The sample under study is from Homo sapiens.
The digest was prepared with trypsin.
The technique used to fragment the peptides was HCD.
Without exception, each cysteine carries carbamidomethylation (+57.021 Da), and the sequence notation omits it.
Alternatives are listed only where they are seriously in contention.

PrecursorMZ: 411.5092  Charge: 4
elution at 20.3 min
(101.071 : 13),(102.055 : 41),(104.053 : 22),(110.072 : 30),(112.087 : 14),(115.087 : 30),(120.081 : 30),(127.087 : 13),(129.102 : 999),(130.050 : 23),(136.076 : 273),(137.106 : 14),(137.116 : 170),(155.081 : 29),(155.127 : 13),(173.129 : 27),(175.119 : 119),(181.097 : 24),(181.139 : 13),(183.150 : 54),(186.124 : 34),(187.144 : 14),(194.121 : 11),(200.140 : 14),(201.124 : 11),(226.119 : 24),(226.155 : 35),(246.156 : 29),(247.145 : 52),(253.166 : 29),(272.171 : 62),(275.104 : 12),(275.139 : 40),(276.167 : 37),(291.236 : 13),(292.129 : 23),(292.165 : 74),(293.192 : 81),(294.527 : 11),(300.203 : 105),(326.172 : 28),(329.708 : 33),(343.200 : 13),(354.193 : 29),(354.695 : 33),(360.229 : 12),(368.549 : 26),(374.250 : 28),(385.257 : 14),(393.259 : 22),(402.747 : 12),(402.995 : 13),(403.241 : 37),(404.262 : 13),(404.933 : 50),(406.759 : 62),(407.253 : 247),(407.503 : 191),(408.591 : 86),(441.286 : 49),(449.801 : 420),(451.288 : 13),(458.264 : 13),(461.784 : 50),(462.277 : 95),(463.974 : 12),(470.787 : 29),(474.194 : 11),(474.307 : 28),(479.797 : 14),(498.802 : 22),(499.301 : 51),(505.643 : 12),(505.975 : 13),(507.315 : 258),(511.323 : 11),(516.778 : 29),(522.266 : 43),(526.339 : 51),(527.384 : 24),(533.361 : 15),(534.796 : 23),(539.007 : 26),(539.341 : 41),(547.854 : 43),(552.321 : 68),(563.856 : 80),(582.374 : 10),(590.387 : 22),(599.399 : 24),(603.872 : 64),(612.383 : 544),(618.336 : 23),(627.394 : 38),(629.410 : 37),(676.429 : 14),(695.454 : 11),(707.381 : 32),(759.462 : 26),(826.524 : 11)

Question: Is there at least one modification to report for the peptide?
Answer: The answer is no.

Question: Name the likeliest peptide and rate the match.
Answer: KYKPLDLRPKKTR (99%)

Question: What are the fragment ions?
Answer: 175.119 = y_1; 276.167 = y_2; 404.262 = y_3; 629.410 = y_5; 393.259 = y_6++; 449.801 = y_7++; 300.203 = y_7+++; 507.315 = y_8++; 563.856 = y_9++; 612.383 = y_10++; 408.591 = y_10+++; 676.429 = y_11++; 451.288 = y_11+++; 505.643 = y_12+++; 292.165 = b_2; 194.121 = y_3-NH3++; 441.286 = y_7-NH3++; 603.872 = y_10-NH3++; 275.139 = b_2-NH3; 499.301 = b_4-H2O; 498.802 = b_8-H2O++; 407.253 = parent-NH3++++; 226.155 = internal KP; 326.172 = internal PLD; 112.087 = imm R-NH3; 136.076 = imm Y; 407.503 = parent-NH3++++ 13C; 505.975 = y_12+++ 13C